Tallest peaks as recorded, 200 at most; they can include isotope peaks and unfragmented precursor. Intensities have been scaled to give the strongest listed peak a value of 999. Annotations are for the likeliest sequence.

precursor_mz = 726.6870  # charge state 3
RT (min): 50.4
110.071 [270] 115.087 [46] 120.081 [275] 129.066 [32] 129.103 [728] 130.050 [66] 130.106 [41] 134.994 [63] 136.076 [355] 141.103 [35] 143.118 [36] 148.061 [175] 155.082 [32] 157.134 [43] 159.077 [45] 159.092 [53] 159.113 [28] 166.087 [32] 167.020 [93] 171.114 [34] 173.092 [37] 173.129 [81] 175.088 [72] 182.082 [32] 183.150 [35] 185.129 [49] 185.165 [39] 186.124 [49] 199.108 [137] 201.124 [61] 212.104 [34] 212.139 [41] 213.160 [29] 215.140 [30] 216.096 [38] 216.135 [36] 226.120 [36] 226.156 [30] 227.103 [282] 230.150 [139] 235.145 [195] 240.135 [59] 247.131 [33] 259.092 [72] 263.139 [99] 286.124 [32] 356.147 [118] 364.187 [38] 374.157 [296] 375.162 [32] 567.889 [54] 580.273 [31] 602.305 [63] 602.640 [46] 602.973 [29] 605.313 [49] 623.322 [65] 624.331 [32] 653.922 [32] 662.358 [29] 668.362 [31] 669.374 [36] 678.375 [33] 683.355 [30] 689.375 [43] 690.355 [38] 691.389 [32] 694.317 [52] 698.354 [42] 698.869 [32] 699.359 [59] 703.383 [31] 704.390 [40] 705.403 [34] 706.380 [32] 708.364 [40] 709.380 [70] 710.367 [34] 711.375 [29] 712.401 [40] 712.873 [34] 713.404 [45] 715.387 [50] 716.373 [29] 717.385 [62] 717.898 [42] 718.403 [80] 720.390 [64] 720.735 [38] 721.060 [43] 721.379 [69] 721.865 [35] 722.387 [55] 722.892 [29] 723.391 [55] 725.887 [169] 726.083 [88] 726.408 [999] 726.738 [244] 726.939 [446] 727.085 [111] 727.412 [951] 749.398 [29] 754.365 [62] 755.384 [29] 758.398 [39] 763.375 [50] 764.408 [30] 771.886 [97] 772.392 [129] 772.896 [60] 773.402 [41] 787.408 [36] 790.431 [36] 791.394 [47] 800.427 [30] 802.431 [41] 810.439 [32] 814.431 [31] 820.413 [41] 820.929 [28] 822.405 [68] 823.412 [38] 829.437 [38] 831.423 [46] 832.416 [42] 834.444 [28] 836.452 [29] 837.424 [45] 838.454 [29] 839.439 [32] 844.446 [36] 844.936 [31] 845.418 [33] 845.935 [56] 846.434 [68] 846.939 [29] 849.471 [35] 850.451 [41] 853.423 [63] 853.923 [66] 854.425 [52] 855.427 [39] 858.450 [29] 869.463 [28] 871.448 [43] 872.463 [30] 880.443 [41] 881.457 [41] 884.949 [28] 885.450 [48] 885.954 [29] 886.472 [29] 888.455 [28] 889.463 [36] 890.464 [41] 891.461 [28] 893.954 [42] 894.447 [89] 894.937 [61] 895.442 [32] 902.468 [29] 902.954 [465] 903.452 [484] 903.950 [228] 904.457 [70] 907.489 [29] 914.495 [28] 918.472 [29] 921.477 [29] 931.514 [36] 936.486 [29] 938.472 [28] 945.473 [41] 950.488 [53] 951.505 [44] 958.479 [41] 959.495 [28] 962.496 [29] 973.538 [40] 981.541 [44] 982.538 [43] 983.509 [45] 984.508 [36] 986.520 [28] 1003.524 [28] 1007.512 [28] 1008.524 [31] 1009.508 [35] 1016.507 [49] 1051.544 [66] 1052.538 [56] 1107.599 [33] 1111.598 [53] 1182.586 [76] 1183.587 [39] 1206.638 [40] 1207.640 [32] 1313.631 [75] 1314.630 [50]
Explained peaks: {"120.081": "immonium F", "130.050": "y1-H2O", "136.076": "immonium Y", "148.061": "y1", "235.145": "a2", "259.092": "y2-H2O", "263.139": "b2", "286.124": "internal PGM", "356.147": "y3-H2O", "364.187": "b3", "374.157": "y3", "375.162": "y3 isotope", "605.313": "b5-H2O", "623.322": "b5", "624.331": "b5 isotope", "690.355": "b12-NH3(2+)", "698.869": "b12(2+)", "754.365": "b6", "772.392": "b13(2+)", "772.896": "b13(2+) isotope", "773.402": "b13(2+) 2nd isotope", "837.424": "b14-NH3(2+)", "845.935": "b14(2+)", "846.434": "b14(2+) isotope", "846.939": "b14(2+) 2nd isotope", "893.954": "b15-H2O(2+)", "894.447": "b15-NH3(2+)", "902.954": "b15(2+)", "903.452": "b15(2+) isotope", "903.950": "b15(2+) 2nd isotope", "904.457": "b15(2+) 3rd isotope", "983.509": "b8", "984.508": "b8 isotope", "1111.598": "b9"}
Candidates:
1. VYTKMMTKKPGMFFNPEE - almost certain, 99%
PTMs: none
Calculated mass: 2177.0359 Da
Mass error: +1.5 ppm
Share of listed intensity explained: 27%
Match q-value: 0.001
Species: Homo sapiens
Neutral mass: 2177.039 Da
Order taken from the database: V1-Y2, K4-M5, T7-K8, P10-M12, P16-E17

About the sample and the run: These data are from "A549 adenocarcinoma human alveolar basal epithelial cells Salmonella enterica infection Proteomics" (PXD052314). Organisms in this study: Escherichia coli and Homo sapiens. A549 cells infected with Salmonella enterica; MAPP proteasome-peptide isolation, proteasome pull-down and whole-cell extract; trypsin digestion for shotgun; label-free LC-MS/MS on Orbitrap Exploris 480. Sample conditions: strain: A549; material: cells. No digest: the peptides were measured without adding a protease. Measured on Orbitrap Exploris 480 (HCD).